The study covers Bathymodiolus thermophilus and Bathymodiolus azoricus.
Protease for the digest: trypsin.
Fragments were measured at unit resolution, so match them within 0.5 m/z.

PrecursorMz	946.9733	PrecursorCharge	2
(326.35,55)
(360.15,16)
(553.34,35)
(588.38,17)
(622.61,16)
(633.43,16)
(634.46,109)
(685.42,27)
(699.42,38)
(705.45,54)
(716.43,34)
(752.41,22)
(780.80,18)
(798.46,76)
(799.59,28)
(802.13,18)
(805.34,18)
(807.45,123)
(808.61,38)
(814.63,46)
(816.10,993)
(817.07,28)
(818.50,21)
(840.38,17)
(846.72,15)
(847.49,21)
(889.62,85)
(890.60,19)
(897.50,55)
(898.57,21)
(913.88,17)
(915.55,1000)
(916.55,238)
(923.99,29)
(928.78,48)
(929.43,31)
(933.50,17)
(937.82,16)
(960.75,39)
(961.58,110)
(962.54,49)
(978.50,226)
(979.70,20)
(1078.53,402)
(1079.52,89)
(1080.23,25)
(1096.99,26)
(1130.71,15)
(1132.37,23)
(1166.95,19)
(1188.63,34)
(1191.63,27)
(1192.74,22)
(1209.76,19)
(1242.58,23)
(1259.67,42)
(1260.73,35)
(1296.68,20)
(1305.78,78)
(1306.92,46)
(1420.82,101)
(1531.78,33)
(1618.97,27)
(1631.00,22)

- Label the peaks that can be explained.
  634.46 [y7] | 705.45 [y8] | 818.50 [y9] | 915.55 [y10] | 1078.53 [y11] | 1191.63 [y12] | 1305.78 [y13] | 1420.82 [y14] | 1631.00 [y16] | 816.10 [y16(2+)] | 889.62 [y17(2+)] | 588.38 [b5] | 978.50 [b8] | 1188.63 [b10] | 1259.67 [b11] | 1531.78 [b14] | 1618.97 [b15] | 897.50 [y10-H2O] | 685.42 [b6-NH3] | 798.46 [b7-NH3] | 961.58 [b8-NH3] | 1242.58 [b11-NH3] | 799.59 [b7-NH3 isotope] | 916.55 [y10 isotope] | 962.54 [b8-NH3 isotope] | 979.70 [b8 isotope] | 1079.52 [y11 isotope] | 1192.74 [y12 isotope] | 1260.73 [b11 isotope] | 1306.92 [y13 isotope]

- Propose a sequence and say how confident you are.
  1. DFPIDNLYPLASANSAGK - very strong

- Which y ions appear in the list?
  y7, y8, y9, y10, y11, y12, y13, y14, y16 and y17.